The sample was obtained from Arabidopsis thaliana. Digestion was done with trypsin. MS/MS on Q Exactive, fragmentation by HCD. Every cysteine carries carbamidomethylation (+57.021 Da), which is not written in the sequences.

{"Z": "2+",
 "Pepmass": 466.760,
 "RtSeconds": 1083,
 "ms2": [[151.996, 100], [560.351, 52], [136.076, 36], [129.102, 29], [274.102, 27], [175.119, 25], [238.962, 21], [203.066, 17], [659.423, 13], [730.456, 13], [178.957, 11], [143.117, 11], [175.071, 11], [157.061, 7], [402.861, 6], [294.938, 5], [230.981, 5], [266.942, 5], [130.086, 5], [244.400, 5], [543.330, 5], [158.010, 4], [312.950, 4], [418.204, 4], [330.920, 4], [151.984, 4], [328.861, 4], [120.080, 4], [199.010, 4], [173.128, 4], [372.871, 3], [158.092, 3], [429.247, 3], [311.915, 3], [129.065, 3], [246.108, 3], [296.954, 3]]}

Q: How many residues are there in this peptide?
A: Number of residues: 9.

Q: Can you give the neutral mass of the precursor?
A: The calculation (m/z − 1.00728) × 2 returns 931.505 Da.

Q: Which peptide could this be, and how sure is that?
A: SDAVGSIKR (98%)

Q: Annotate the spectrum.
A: y1-NH3 at 158.092, a2 at 175.071, y1 at 175.119, b2 at 203.066, a3 at 246.108, b3 at 274.102, y5-NH3 at 543.330, y5 at 560.351, y6 at 659.423, y7 at 730.456

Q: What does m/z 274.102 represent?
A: m/z 274.102 is identified as b3, representing the first 3 residues (SDA), charge 1+.

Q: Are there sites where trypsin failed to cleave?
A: 1 altogether: after K8.

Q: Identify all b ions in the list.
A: b2 and b3.